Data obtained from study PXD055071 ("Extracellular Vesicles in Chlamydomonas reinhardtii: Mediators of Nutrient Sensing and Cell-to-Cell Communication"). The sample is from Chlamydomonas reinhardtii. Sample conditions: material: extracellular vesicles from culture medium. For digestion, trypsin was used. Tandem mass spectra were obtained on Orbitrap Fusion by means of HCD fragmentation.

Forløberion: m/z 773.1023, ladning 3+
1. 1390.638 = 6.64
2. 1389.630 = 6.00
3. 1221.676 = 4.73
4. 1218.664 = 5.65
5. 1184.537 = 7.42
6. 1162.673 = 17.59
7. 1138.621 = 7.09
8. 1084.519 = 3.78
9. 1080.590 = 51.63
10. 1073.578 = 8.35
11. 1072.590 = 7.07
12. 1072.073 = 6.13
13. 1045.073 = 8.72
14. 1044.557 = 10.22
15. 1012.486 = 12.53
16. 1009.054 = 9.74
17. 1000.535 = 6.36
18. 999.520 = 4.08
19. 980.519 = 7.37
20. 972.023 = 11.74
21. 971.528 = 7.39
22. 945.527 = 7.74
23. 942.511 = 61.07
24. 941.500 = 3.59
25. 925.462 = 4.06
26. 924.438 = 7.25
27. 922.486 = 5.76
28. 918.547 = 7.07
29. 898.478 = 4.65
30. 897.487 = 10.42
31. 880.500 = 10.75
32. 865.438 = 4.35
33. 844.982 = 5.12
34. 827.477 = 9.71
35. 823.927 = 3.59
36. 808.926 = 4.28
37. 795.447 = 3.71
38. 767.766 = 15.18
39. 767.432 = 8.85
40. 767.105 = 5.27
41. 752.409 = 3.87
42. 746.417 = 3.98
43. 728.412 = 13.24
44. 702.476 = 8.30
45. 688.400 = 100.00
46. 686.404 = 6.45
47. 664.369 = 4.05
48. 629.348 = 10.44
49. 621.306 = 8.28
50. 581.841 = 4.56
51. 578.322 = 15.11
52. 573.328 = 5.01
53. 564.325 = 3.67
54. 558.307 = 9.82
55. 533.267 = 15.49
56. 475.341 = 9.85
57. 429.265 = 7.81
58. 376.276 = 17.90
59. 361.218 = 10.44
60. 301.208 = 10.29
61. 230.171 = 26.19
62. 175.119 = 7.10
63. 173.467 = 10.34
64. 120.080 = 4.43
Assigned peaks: 376.276 = y1+; 475.341 = y2+; 702.476 = y4+; 918.547 = y6+; 1162.673 = y8+; 581.841 = y8++; 688.400 = y10++; 795.447 = y12++; 844.982 = y13++; 880.500 = y14++; 1009.054 = y16++; 301.208 = b1+; 429.265 = b2+; 558.307 = b3+; 629.348 = b4+; 728.412 = b5+; 827.477 = b6+; 942.511 = b7+; 999.520 = b8+; 578.322 = b9++; 865.438 = b14++; 971.528 = b16++; 573.328 = y8-NH3++; 1000.535 = y16-NH3++; 1138.621 = b9-NH3+; 767.105 = parent-H2O+++; 767.432 = parent-NH3+++; 120.080 = F immonium; 230.171 = cleaved tag; 767.766 = parent-NH3+++ isotope; 972.023 = b16++ isotope
Sequences that fit:
  (tmt)-AQEAVVN(deam)GRPFSENLVK(tmt) 99%
Chemical formula: C97[13C]8H171N25[15N]2O31
Calculated mass: 2316.2843 Da
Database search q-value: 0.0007
Precursor neutral mass: 2316.285 Da
Order not fixed by the main ion series: P10-F11, S12-E13